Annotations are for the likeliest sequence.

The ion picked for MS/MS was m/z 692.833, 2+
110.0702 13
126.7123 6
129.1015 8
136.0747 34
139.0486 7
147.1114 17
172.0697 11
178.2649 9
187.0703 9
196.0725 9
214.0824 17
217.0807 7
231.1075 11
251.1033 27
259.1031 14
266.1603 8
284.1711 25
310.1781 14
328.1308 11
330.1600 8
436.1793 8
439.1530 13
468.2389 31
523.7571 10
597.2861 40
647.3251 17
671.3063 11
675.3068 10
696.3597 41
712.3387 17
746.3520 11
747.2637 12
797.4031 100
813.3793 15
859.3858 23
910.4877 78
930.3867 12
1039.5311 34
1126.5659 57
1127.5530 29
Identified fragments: y7 at 797.4031; y8 at 910.4877; y10 at 1126.5659; y6 at 696.3597; y5 at 597.2861; y9 at 1039.5311; imm(Y) at 136.0747; y4 at 468.2389; y1 at 147.1114; y2 at 310.1781; b4 at 259.1031; b3 at 172.0697; a4 at 231.1075; b5-H2O at 328.1308; b8-H2O at 671.3063; internal-EG at 187.0703; y1-H2O at 129.1015; internal-SE at 217.0807
Best match: GGGSSELTVEGTYK (confidence 0.99)
PTMs: none
Chemical formula: C58H93N15O24
Theoretical neutral mass: 1383.6518 Da
Matched intensity: 63%
Bonds covered: 10 of 13
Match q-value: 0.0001

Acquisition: Sample details: organism: Saccharomyces cerevisiae. Cleavage enzyme: trypsin. Fragmentation type: HCD.